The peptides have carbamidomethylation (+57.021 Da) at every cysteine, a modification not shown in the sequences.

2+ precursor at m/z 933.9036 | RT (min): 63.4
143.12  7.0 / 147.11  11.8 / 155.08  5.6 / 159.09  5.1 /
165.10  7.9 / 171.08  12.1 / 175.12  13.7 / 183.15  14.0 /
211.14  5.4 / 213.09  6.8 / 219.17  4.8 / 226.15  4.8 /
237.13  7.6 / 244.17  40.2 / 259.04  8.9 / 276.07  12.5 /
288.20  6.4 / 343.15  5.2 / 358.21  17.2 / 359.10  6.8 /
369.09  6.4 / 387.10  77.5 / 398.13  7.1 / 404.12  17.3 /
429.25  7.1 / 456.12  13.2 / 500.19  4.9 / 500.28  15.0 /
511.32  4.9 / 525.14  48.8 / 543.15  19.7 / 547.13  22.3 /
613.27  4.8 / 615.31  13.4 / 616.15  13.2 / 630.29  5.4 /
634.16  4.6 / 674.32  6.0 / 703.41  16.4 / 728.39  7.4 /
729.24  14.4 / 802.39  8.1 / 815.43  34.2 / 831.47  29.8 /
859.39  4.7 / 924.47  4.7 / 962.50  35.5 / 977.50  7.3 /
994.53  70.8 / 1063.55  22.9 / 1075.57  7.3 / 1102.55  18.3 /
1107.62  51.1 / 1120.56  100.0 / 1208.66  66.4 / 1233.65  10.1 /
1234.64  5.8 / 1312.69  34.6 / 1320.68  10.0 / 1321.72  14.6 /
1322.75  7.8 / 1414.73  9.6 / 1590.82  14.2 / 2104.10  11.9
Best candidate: CDQ[Ammonia-loss]CSLGTFSLDAANPK, medium, 75%; else none of these, very low, 25%
Neutral mass: 1865.793 Da
Ion assignments:
m/z 147.11: y1
m/z 226.15: y2-18
m/z 244.17: y2
m/z 276.07: b2
m/z 358.21: y3
m/z 359.10: a3
m/z 369.09: b3-18
m/z 387.10: b3
m/z 429.25: y4
m/z 500.28: y5
m/z 547.13: b4
m/z 615.31: y6
m/z 616.15: b5-18
m/z 634.16: b5
m/z 729.24: b6-18
m/z 815.43: y8
m/z 962.50: y9
m/z 1063.55: y10
m/z 1102.55: y11-18
m/z 1120.56: y11
m/z 1233.65: y12
m/z 1320.68: y13

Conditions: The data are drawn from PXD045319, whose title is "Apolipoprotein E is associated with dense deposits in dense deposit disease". Sample from Homo sapiens. The sample: material: laser-microdissected glomeruli (FFPE kidney biopsy); clinical group: C3 glomerulonephritis. Protease used: trypsin.